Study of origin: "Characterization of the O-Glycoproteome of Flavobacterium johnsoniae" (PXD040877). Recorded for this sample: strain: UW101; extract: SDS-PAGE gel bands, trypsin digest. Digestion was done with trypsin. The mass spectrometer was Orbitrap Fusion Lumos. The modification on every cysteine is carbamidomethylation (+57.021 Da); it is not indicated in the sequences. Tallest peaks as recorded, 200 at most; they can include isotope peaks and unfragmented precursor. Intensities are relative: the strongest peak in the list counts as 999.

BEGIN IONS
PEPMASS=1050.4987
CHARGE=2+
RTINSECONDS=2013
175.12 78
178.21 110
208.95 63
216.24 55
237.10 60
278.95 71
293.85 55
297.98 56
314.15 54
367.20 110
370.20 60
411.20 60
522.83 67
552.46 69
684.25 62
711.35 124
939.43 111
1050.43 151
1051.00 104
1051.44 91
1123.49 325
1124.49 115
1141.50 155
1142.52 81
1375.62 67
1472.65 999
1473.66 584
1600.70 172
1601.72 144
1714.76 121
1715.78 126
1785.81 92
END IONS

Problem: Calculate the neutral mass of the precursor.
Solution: 2098.983 Da, the result of (m/z minus 1.00728) times 2.

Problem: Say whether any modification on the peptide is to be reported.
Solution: Yes. To report: oxidation on W11.

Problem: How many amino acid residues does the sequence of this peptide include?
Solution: Length: 18 residues.

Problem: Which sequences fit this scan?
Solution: KSVANGAPAYW[+15.9949]NNPYFER
ID confidence: 90%

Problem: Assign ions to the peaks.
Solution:
y1 175.12
internal ANGA 314.15
y5 711.35
y7 939.43
y8-H2O 1123.49
y8-H2O 13C 1124.49
y8 1141.50
y10 1375.62
y11 1472.65
y11 13C 1473.66
y13 1600.70
y14 1714.76
y15 1785.81

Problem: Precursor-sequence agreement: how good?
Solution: The error is -1.5 ppm relative to the theoretical m/z of 1050.5003.

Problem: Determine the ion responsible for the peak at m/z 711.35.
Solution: For m/z 711.35, the assignment is y5: the last 5 residues (PYFER), charge 1+.

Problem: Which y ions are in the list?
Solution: y1, y5, y7, y8, y10, y11, y13, y14 and y15.

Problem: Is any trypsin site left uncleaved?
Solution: 1, located after K1.